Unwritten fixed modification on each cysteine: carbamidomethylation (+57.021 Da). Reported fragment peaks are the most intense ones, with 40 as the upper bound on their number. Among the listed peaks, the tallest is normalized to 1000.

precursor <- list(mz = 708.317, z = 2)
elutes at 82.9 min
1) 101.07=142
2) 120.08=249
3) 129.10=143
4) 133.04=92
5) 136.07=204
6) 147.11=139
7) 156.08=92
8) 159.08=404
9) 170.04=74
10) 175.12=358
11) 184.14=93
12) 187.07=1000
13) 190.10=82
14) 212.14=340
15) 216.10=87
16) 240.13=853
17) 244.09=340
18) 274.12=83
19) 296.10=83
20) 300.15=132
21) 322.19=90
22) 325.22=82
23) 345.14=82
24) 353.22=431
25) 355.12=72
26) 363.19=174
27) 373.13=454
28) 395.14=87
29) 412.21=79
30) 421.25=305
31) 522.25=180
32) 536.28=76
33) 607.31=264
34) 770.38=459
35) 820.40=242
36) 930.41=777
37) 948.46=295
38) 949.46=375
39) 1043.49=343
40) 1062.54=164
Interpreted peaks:
y1 175.12
y2 322.19
y3 421.25
y4 536.28
y5 607.31
y6 770.38
y7 930.41
y8 1043.49
y8(2+) 522.25
b2 187.07
b3 244.09
b4 373.13
b4-H2O 355.12
a2 159.08
a3 216.10
a4 345.14
int. IC 274.12
int. GEI 300.15
int. CYA 395.14
immonium F 120.08
immonium C(cam) 133.04
immonium Y 136.07
Peptide: DAGEICYADVFR
Probability: 0.99
PTMs: only the fixed ones; Matched intensity: 61%; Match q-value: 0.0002; Source protein: Bm7293, isoform a (bma-rsp-3.1, A0A0J9Y154); Species: Brugia malayi; Neutral mass: 1414.619 Da

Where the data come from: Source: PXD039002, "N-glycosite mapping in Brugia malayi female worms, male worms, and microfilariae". Sample source (organism): Brugia malayi. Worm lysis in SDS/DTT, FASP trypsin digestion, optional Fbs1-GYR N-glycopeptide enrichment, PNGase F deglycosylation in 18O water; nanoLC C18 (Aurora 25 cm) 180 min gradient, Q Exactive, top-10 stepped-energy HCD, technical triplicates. Conditions of this sample: material: whole worms; time: adult female; treatment: PNGase F deglycosylation in 18O water; extract: total tryptic peptides (no enrichment). Protease used: trypsin. Fragmentation was carried out by HCD, with Q Exactive as the instrument.